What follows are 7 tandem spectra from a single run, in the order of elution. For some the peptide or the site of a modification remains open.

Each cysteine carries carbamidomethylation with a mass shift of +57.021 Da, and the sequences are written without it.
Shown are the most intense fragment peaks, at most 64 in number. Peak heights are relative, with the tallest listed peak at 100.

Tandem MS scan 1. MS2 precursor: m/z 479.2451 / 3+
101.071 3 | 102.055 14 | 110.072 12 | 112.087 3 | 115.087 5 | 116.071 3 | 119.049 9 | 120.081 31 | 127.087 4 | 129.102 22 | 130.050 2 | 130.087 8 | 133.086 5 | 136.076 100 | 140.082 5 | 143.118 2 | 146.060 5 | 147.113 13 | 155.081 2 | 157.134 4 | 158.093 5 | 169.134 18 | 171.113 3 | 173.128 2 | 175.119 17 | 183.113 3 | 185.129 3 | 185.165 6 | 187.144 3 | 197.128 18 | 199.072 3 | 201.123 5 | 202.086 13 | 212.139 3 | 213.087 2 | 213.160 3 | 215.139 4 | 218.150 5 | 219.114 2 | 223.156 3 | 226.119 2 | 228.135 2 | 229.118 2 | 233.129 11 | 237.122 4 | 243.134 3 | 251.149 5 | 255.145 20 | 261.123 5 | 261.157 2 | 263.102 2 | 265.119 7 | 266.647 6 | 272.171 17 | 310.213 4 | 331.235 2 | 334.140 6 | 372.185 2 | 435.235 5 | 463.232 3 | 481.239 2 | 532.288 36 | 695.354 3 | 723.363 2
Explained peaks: nothing assigned
Putative IDs: no peptide assigned
Measured neutral mass: 1434.713 Da

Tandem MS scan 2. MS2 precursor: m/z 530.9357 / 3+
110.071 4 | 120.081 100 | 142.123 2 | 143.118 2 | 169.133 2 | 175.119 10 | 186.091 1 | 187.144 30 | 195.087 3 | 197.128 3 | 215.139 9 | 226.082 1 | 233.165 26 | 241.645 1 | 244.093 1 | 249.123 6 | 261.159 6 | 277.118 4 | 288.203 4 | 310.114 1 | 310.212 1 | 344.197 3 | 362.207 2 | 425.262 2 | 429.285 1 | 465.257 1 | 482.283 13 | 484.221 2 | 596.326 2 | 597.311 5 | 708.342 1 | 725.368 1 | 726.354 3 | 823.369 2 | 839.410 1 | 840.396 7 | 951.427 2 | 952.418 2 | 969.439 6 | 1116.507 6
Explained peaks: y1 (175.119); y3 (425.262); y6 (840.396); y7 (969.439); y8 (1116.507); y6-NH3 (823.369); y7-H2O (951.427); y7-NH3 (952.418); imm H (110.071); imm F (120.081)
Putative IDs: {"FKKAM(ox)EDYHLHR": "unlikely, 30%"}
Measured neutral mass: 1589.785 Da

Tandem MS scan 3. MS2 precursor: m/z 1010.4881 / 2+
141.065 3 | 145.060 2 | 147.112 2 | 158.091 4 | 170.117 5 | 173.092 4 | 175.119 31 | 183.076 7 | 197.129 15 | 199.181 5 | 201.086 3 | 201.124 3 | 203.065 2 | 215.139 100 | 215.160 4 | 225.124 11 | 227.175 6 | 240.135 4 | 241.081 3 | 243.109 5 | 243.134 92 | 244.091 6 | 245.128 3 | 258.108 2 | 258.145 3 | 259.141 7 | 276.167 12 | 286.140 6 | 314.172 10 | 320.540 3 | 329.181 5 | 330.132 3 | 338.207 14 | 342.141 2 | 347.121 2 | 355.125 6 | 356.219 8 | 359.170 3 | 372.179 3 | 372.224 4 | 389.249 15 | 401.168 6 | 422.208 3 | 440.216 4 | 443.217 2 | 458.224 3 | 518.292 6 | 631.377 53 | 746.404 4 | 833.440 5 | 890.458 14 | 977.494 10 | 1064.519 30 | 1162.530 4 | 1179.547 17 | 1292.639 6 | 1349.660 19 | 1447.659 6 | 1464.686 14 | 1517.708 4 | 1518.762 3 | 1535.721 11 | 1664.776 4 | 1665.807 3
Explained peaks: nothing assigned
Putative IDs: no reliable match
Measured neutral mass: 2018.962 Da

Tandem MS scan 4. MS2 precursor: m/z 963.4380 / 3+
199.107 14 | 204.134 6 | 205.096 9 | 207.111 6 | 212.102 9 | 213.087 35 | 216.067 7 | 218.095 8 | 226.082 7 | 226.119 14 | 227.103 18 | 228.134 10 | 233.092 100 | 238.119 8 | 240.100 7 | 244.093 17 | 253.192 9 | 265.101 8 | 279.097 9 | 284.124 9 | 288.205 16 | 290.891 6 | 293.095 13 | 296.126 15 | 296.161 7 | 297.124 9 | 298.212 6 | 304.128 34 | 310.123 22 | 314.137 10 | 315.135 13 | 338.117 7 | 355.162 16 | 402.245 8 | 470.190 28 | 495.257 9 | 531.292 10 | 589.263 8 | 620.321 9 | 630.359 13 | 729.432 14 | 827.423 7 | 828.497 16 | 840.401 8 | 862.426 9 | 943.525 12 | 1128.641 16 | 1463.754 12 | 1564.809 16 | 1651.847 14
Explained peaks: y2 (288.205); y3 (402.245); y4 (531.292); y5 (630.359); y6 (729.432); y7 (828.497); y8 (943.525); y10 (1128.641)
Putative IDs: {"YCAPDPEQDFSTGYEGKDVVVENLR": "probable, 90%"}
Modified residues: only the fixed ones
Measured neutral mass: 2887.292 Da
Order not shown by the fragments: Y1-E15, G16-K17, L24-R25

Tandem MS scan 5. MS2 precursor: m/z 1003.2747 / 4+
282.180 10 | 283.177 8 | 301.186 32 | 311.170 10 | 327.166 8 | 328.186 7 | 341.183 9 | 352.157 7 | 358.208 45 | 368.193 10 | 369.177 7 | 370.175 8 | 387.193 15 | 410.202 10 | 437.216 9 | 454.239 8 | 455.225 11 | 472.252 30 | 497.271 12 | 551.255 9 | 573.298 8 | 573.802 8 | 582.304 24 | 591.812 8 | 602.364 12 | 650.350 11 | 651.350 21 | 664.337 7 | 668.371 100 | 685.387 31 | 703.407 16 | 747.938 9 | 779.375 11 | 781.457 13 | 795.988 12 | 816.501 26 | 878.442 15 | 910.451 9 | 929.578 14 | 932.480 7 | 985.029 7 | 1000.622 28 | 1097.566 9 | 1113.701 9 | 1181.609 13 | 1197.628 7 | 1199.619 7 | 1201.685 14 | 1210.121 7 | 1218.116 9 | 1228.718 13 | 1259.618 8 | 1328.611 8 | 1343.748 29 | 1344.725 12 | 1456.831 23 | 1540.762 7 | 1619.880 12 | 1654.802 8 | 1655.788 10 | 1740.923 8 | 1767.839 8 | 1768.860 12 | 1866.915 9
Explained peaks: nothing assigned
Putative IDs: not identified
Measured neutral mass: 4009.070 Da

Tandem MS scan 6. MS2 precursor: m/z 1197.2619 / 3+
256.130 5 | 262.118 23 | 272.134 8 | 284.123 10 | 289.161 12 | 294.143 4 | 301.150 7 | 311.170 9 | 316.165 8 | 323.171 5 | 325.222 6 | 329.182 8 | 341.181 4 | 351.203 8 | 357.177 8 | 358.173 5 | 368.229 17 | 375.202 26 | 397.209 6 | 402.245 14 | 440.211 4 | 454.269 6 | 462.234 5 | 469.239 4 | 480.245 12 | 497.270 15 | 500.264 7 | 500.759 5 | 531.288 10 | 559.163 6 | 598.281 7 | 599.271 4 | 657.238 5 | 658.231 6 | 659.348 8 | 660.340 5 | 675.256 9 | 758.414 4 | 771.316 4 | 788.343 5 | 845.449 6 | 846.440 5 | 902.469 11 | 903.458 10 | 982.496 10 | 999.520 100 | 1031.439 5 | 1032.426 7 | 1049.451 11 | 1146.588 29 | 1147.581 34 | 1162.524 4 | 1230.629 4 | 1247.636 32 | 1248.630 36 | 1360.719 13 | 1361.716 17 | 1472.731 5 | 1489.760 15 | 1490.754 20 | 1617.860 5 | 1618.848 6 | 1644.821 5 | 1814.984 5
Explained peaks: nothing assigned
Putative IDs: unidentified
Measured neutral mass: 3588.764 Da

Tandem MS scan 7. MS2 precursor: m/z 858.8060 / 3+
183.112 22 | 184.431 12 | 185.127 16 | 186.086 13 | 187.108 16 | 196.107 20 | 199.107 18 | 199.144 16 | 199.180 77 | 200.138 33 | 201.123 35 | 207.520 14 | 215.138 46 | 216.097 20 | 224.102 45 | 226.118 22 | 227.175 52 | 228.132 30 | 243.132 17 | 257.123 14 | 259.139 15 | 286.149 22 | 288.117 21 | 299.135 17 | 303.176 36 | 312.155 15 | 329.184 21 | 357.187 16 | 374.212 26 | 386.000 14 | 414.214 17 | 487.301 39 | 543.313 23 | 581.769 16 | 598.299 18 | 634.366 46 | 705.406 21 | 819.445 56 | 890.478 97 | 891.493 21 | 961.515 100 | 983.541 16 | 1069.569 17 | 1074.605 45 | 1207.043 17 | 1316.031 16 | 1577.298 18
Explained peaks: y2 (303.176); y3 (374.212); y4 (487.301); y5 (634.366); y6 (705.406); y7 (819.445); y8 (890.478); y9 (961.515); y10 (1074.605); b2 (227.175); b5 (543.313); y2-NH3 (286.149); y3-NH3 (357.187); a2 (199.180); int LS-H2O (183.112); int LA (185.127); int AN (186.086); int LS (201.123); int LT (215.138); int TN (216.097); int EL (243.132); int AAN (257.123); int SAE (288.117)
Putative IDs: {"ILTTNRWSAELSKLAANAFLAQR": "confident, 99%"}
Modified residues: none
Measured neutral mass: 2573.396 Da
Order not shown by the fragments: T3-N5, R6-K13, Q22-R23

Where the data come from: Peptides were generated by digestion with trypsin. The technique used to fragment the peptides was HCD.